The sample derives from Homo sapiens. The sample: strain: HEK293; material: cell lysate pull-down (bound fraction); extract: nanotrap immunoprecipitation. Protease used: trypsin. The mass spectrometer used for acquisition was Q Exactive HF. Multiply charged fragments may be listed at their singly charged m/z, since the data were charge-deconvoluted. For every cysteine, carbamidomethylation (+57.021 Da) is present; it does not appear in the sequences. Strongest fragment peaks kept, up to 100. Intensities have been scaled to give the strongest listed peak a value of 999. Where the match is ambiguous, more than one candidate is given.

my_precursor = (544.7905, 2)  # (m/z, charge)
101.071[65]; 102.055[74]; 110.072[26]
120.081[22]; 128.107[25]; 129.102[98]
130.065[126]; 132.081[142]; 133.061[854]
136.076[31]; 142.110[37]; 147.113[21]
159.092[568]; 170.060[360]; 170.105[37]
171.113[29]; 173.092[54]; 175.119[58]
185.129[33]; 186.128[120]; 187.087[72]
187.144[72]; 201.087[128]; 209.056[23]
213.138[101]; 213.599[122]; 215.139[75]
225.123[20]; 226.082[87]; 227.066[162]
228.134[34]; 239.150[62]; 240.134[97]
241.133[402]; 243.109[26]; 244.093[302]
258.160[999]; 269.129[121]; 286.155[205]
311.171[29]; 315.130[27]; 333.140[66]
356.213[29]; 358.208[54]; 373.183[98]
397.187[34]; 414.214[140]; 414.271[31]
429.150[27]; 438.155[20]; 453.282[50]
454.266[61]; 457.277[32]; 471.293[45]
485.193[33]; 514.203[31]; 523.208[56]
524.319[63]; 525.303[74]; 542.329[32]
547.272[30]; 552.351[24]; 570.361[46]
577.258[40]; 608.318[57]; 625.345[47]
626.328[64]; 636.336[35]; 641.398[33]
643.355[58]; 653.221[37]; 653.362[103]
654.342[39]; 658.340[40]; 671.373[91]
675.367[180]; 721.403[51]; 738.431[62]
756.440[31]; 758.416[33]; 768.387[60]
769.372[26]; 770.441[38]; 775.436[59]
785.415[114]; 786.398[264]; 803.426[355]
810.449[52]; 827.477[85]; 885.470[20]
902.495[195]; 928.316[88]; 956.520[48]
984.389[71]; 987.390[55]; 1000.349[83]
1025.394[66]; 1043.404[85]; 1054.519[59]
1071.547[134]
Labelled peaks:
101.071 Q immonium
102.055 E immonium
133.061 y1
159.092 W immonium
173.092 int. AE-CO
185.129 int. IA
187.144 int. TI-CO
201.087 int. AE
215.139 int. TI
228.134 int. VQ
244.093 y2-H2O
258.160 a2
286.155 b2
315.130 y3-H2O
333.140 y3
358.208 int. QKT
397.187 b3-NH3
414.214 b3
414.271 int. KTIA
457.277 int. VQKT
471.293 int. QKTI
547.272 y5
625.345 b5-H2O
626.328 b5-NH3
643.355 b5
658.340 y6-NH3
675.367 y6
738.431 b6-H2O
756.440 b6
785.415 y7-H2O
786.398 y7-NH3
803.426 y7
810.449 b7-NH3
827.477 b7
885.470 y8-NH3
902.495 y8
956.520 b8
Match: WVQKTIAEN (0.99)
Elemental formula: C49H77N13O15 | Monoisotopic mass: 1087.5662 Da | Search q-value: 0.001 | Measured neutral mass: 1087.566 Da | Cleavage: one end was not made by the enzyme | Order taken from the database: none